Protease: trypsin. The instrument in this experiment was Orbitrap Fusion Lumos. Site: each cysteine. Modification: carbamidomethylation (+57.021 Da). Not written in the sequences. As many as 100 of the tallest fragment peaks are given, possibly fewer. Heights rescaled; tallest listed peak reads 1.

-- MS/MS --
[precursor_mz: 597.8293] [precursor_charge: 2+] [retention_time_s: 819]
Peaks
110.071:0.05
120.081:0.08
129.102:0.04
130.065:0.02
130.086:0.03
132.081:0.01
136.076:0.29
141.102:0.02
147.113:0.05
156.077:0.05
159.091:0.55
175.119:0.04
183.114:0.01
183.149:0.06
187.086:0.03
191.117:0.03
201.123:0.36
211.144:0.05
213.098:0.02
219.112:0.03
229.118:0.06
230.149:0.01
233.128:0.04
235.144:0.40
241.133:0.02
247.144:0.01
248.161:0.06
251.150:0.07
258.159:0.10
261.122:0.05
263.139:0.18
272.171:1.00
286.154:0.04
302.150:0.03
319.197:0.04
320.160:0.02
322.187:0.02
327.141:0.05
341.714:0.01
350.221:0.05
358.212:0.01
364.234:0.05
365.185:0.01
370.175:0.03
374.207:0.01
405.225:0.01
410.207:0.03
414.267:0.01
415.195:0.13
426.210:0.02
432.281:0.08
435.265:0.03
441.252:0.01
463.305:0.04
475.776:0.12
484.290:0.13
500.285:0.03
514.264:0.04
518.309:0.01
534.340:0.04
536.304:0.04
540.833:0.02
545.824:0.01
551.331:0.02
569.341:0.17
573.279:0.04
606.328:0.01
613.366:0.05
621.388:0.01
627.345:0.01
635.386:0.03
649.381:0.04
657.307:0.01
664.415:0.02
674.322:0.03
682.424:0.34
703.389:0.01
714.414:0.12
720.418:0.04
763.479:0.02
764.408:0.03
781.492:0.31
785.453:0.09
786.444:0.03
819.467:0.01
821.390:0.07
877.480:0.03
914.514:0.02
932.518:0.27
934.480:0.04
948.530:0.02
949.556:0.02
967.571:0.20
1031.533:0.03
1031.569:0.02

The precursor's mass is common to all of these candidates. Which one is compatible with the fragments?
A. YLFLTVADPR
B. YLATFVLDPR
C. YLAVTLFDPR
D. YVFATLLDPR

D fits best.

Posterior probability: 99%
Interpreted peaks: {"F immonium": 120.081, "Y immonium": 136.076, "y1": 175.119, "a2": 235.144, "b2": 263.139, "y2": 272.171, "int(FAT-H2O)": 302.150, "int(FAT)": 320.160, "y3-NH3": 370.175, "b3": 410.207, "y4": 500.285, "y5": 613.366, "y6": 714.414, "y7": 785.453, "y8-H2O": 914.514, "y8": 932.518}